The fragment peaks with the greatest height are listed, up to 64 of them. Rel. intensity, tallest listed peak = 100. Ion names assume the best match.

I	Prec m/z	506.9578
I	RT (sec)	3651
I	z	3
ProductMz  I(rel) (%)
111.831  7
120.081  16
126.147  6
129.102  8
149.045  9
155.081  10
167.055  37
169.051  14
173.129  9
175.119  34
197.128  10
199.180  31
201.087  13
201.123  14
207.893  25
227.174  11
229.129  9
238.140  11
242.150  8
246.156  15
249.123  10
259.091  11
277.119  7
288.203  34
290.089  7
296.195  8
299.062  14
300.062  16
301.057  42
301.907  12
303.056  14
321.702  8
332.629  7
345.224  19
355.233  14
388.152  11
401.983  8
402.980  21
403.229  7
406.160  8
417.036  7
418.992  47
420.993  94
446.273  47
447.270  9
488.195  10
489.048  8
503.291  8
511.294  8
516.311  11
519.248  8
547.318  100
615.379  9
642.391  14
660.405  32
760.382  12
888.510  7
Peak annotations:
* 175.119 = y1
* 246.156 = y2
* 345.224 = y3
* 446.273 = y4
* 547.318 = y5
* 660.405 = y6
* 888.510 = y8
* 227.174 = b2
* 355.233 = b3
* 760.382 = b6
* 229.129 = y2-NH3
* 642.391 = y6-H2O
* 321.702 = y6-H2O 2+
* 199.180 = a2
* 388.152 = internal FEE-H2O
* 406.160 = internal FEE
* 120.081 = imm F
Interpretation: LLQFEEVITTVAR, probability 50% or LLQFEEVLTTVAR, probability 50%
I/L variants: identical fragment masses.

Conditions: Enzymatic digestion was performed using trypsin. These are HCD spectra acquired on Q Exactive.